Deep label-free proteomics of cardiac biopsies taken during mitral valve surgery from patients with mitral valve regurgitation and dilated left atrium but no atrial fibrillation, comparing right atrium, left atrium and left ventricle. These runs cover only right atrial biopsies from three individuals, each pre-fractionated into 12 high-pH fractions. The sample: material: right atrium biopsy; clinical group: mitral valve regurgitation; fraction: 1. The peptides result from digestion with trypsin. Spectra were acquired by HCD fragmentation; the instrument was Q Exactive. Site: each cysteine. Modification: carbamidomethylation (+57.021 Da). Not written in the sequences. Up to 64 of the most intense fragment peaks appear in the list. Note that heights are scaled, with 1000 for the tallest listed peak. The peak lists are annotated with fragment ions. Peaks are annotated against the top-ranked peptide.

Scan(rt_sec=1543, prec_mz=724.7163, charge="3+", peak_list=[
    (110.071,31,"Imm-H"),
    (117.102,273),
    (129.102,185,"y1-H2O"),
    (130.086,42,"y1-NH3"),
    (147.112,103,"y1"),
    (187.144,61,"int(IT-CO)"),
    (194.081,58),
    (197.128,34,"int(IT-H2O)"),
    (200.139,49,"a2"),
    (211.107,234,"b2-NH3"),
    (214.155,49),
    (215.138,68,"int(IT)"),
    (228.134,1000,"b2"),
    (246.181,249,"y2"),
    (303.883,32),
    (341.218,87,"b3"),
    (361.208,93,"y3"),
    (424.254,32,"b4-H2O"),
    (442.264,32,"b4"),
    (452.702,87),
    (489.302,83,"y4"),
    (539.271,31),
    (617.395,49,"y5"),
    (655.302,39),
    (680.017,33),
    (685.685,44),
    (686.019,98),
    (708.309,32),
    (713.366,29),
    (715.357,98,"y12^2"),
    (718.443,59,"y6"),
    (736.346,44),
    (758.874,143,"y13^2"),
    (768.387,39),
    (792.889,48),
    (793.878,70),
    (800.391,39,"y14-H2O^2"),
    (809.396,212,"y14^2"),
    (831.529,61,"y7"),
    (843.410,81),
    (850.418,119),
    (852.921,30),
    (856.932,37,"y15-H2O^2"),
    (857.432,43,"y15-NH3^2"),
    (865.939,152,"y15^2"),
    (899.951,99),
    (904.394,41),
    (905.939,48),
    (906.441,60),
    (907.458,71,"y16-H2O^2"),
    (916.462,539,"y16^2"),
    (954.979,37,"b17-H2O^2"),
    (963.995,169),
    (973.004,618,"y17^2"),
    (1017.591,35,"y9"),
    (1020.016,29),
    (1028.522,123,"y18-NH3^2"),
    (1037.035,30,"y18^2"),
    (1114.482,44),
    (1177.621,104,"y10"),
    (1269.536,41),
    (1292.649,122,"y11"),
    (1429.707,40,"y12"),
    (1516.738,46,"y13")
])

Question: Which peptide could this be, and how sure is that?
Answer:
1. VQITLTSHDCGELTKKDVK	high

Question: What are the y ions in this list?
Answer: y1, y2, y3, y4, y5, y6, y7, y9, y10, y11, y12, y13, y14, y15, y16, y17 and y18.

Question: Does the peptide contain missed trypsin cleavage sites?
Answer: Number missed: 2, directly after K15 and K16.

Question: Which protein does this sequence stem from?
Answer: Pterin-4-alpha-carbinolamine dehydratase 2 (PCBD2, Q9H0N5), residues 100 to 118.